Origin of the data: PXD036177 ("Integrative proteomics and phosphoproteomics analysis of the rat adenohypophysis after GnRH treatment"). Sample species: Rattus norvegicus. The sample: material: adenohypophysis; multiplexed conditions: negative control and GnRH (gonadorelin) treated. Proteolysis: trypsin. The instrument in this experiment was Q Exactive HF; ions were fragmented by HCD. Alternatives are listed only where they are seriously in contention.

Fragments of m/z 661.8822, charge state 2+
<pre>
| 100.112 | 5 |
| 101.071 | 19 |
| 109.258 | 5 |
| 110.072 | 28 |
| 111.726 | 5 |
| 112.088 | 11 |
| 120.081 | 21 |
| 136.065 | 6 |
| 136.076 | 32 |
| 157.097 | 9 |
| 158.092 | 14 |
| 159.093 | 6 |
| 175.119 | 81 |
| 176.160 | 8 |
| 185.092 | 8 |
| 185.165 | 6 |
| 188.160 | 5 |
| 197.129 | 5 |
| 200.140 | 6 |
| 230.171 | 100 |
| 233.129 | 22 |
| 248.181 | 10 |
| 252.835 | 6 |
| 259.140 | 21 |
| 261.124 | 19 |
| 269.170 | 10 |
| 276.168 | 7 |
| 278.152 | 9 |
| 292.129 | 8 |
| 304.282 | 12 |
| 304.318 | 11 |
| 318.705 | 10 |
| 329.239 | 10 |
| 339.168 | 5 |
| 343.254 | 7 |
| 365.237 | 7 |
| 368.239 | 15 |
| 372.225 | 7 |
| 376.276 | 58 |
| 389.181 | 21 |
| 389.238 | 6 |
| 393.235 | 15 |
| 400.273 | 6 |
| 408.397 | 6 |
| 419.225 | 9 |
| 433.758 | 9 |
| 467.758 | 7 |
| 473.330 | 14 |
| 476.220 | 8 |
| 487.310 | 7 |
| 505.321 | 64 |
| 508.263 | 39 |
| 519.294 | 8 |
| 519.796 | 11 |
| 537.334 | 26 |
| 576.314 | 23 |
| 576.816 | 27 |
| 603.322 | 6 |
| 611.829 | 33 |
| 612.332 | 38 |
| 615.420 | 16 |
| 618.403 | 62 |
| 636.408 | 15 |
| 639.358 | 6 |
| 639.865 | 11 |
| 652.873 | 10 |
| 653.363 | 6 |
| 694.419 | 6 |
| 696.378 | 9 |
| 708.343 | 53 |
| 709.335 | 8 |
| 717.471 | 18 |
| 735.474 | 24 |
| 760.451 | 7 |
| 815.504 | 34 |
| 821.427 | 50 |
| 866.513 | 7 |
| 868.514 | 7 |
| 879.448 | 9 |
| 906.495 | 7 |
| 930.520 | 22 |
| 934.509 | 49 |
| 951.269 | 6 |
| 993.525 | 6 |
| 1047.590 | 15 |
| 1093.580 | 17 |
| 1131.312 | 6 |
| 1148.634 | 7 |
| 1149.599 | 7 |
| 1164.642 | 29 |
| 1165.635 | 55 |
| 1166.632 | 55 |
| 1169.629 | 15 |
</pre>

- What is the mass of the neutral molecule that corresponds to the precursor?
  It comes to 1321.750 Da, via (m/z − 1.00728) × 2.

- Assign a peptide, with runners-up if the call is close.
  1. (tmt)-YDAEILLTR [high]

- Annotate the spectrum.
  112.088 (imm. R-NH3), 136.076 (imm. Y), 158.092 (y1-NH3), 175.119 (y1), 230.171 (cleaved tag), 259.140 (y2-NH3), 276.168 (y2), 365.237 (a1), 372.225 (y3-NH3), 393.235 (b1), 508.263 (b2), 615.420 (y5), 652.873 (parent-H2O++), 653.363 (parent-NH3++), 708.343 (b4), 815.504 (y7), 821.427 (b5), 930.520 (y8), 934.509 (b6), 1047.590 (b7), 1148.634 (b8)
Likely interfering peptide: (tmt)-LGHVVMGNNAVSPYQQVIEK(tmt) (4+), giving 376.276 (y1), 505.321 (y2), 537.334 (b3), 618.403 (y3), 636.408 (b4), 717.471 (y4), 735.474 (b5), 866.513 (b6)